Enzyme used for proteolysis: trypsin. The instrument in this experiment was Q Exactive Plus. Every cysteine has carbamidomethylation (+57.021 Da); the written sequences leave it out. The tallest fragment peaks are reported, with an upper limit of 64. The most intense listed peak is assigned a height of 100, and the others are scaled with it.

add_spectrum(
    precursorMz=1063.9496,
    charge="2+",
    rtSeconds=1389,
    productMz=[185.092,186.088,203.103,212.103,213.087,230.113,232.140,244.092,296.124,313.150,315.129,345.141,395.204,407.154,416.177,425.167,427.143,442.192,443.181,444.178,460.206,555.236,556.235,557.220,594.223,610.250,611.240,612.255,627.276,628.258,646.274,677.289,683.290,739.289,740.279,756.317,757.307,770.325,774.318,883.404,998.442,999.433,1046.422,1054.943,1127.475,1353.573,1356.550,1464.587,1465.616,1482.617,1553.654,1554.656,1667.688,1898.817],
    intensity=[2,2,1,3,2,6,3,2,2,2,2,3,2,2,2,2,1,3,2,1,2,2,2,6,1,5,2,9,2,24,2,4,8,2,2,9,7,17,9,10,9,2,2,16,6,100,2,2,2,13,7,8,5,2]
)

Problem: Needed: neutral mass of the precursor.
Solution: M = (m/z − 1.00728) × 2 = 2125.885 Da.

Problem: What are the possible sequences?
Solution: QTTENAEPEEDISAGCYGR (very high)

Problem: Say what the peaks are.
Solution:
1353.57 → y12
628.26 → b6-NH3
770.33 → y7
1054.94 → precursor-H2O^2
1482.62 → y13
883.40 → y8
774.32 → b7
756.32 → b7-H2O
998.44 → y9
612.26 → y5
683.29 → y6
1554.66 → b15-H2O
757.31 → b7-NH3
1553.65 → y14
230.11 → b2
557.22 → b5-NH3
1127.48 → y10
1667.69 → y15
677.29 → y12^2
232.14 → y2
345.14 → int(TEN)
442.19 → b4-H2O
212.10 → b2-H2O
556.24 → b5-H2O
395.20 → y3
213.09 → b2-NH3
1464.59 → y13-H2O
555.24 → y4
185.09 → int(TT-H2O)
443.18 → b4-NH3
416.18 → int(TENA)
186.09 → int(NA)
627.28 → b6-H2O
460.21 → b4
313.15 → b3-H2O
315.13 → int(ENA)
244.09 → int(EN)
203.10 → int(TT)

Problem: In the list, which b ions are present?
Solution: b2, b4 and b7.